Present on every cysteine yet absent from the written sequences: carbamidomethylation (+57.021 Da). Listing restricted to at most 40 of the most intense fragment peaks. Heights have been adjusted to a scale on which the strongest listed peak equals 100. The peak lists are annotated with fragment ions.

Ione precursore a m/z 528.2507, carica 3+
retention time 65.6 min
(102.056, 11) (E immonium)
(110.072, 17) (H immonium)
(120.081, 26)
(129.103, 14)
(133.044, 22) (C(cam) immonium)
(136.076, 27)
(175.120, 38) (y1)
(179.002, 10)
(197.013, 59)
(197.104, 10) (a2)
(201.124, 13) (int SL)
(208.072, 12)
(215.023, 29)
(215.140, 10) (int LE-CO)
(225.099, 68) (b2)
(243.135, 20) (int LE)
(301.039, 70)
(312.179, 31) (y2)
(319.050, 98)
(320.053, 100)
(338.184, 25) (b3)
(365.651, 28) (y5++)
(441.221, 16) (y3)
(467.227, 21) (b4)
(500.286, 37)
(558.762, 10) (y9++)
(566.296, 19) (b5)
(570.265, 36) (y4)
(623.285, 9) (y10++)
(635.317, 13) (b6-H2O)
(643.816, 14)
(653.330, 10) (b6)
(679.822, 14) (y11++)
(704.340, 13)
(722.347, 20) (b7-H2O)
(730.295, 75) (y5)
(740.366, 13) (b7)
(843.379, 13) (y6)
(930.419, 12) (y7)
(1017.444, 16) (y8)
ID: SHLEVSSLCEEHR - 0.99
Calculated monoisotopic mass: 1581.7206 Da
Precursor mass error: +6.1 ppm
Share of listed intensity explained: 54%
Backbone bonds with an ion: 11 of 12
Source protein: Mucin-2 (MUC2, Q02817)

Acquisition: Derived from Homo sapiens. The sample: material: colorectal tissue, microdissected cells (FFPE); clinical group: adenoma. MS/MS fragmentation: HCD.